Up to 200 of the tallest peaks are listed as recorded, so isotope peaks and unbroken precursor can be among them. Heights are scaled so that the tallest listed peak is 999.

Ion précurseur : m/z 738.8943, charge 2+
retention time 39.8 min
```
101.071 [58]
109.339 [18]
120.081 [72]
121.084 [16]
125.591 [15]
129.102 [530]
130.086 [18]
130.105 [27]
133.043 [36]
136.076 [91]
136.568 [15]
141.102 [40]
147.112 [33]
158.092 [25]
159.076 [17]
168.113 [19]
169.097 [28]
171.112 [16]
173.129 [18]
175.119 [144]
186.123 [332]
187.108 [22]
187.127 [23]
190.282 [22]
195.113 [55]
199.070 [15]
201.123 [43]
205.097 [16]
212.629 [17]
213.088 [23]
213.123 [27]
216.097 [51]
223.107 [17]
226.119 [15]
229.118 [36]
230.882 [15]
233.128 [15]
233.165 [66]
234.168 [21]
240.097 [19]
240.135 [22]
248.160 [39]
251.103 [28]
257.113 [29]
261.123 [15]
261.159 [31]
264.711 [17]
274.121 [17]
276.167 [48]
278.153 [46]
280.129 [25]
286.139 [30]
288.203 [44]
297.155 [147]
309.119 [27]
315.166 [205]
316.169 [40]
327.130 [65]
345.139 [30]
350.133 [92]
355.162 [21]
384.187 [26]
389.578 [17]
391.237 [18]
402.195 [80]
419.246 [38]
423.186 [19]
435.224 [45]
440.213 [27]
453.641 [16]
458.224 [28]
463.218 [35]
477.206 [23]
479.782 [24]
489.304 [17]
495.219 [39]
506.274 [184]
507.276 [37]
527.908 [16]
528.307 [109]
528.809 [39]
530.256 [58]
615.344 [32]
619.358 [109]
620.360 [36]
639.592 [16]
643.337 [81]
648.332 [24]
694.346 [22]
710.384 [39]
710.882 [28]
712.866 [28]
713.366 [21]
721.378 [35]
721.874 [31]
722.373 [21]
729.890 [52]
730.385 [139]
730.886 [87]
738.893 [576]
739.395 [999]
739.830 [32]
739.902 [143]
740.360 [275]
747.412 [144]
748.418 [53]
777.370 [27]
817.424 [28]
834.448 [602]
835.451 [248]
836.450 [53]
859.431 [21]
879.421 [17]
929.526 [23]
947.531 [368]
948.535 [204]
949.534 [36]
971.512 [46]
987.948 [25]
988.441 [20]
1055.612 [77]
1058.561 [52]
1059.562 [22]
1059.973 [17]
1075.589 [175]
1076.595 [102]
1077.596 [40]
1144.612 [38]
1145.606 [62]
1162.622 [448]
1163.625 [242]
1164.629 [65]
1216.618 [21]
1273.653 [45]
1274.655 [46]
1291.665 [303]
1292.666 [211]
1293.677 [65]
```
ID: GKESQLSQISMLR, 99%
Chemical formula: C61H109N19O21S
Precursor error: -1.7 ppm
Bonds covered: 12 of 12
Source protein: Major antigen-like (LOC116302485, A0A6P8ILG1)
Protein positions: 2680-2692
Precursor neutral mass: 1475.774 Da
Peak labels: Imm-Q (101.071) | y1-NH3 (158.092) | b2-H2O (168.113) | b2-NH3 (169.097) | int LS-CO (173.129) | y1 (175.119) | b2 (186.123) | b2 iso1 (187.127) | int LS (201.123) | int SQ (216.097) | y2 (288.203) | b3-H2O (297.155) | b3 (315.166) | b3 iso1 (316.169) | int ESQ-H2O (327.130) | int ESQ (345.139) | b4-H2O (384.187) | b4 (402.195) | y3 (419.246) | int ESQL (458.224) | y4 (506.274) | y4 iso1 (507.276) | b5 (530.256) | a6 (615.344) | y5 (619.358) | y5 iso1 (620.360) | b6 (643.337) | y12++ (710.384) | y12++ iso1 (710.882) | precursor-H2O++ (729.890) | precursor++ (738.893) | precursor++ iso1 (739.395) | precursor++ iso2 (739.902) | y6 (747.412) | y6 iso1 (748.418) | y7-NH3 (817.424) | y7 (834.448) | y7 iso1 (835.451) | y7 iso2 (836.450) | y8-H2O (929.526) | y8 (947.531) | y8 iso1 (948.535) | y8 iso2 (949.534) | b9 (971.512) | y9 (1075.589) | y9 iso1 (1076.595) | y9 iso2 (1077.596) | y10-H2O (1144.612) | y10-NH3 (1145.606) | y10 (1162.622) | y10 iso1 (1163.625) | y10 iso2 (1164.629) | y11-H2O (1273.653) | y11-H2O iso1 (1274.655) | y11 (1291.665) | y11 iso1 (1292.666) | y11 iso2 (1293.677)

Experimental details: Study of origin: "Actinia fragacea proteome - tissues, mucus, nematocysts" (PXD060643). Species sampled: Actinia fragacea. The sample: material: nematocysts; extract: SDT buffer protein extract, trypsin digest. Protease: trypsin. These spectra were measured on Q Exactive HF.